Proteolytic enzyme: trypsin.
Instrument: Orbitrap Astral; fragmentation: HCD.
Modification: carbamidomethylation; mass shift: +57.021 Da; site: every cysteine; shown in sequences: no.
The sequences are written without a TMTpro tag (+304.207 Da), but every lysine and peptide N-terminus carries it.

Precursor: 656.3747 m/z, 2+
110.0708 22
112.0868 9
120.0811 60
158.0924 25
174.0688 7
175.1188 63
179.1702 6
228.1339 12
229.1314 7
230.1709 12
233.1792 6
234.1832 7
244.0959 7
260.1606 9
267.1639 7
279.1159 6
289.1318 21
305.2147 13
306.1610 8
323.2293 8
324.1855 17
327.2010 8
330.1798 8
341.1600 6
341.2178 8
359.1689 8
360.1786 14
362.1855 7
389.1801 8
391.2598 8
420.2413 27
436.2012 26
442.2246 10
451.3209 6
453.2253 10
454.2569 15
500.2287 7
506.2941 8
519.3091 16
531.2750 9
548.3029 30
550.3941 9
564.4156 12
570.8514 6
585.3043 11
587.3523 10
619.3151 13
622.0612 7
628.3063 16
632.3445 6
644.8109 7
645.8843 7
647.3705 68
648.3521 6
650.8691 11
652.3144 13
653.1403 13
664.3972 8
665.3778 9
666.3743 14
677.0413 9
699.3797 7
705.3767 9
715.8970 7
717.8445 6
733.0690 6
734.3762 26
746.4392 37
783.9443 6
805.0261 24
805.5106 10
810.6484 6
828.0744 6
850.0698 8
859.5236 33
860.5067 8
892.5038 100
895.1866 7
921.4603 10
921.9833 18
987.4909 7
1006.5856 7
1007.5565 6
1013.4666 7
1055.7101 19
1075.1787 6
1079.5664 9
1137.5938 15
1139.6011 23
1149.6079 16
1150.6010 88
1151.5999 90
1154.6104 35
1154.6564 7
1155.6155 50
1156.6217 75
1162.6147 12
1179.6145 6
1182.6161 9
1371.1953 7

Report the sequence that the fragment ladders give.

The precursor at m/z 656.3747 with charge 2+ has a neutral mass of 1310.735 Da.

y ions, from the C-terminus, starting at water plus a proton (19.018):
y1 175.1188: +156.1010 = R
y2 306.1610: +131.0422 = M
y3 453.2253: +147.0643 = F
y5 665.3778: +212.1525 = maybe L/I + V; order not shown
y7 892.5038: +227.1260 = maybe A + R, or L/I + N, or Q + V; order not shown
What is left from the last y ion to MH+: 419.24 = D with the terminal +304.21

b series (read from the N-terminus; start 1.007, a proton):
b1 420.2413: +419.2340 = D with the terminal +304.21
b2 519.3091: +99.0678 = V
b3 647.3705: +128.0614 = Q
b4 746.4392: +99.0687 = V
b5 859.5236: +113.0844 = L/I
b6 1006.5856: +147.0620 = F
The last b ion falls 287.15 short of MH+ minus water, which corresponds to maybe M + R, or T + W; order not shown

The sequence assigned to this spectrum is DVQVLFMR, and its computed mass is 1310.734 Da. Note that the steps do not separate L from I.

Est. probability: 99%
Peak labels: 175.1188 is y1, 306.1610 is y2, 453.2253 is y3, 665.3778 is y5, 892.5038 is y7, 420.2413 is b1, 519.3091 is b2, 647.3705 is b3, 746.4392 is b4, 859.5236 is b5, 1006.5856 is b6, 158.0924 is y1-NH3, 289.1318 is y2-NH3, 436.2012 is y3-NH3, 548.3029 is y4-H2O, 648.3521 is y5-NH3, 327.2010 is int(VQV), 341.2178 is int(QVL), 112.0868 is R-NH3 immonium, 120.0811 is F immonium, 305.2147 is cleaved tag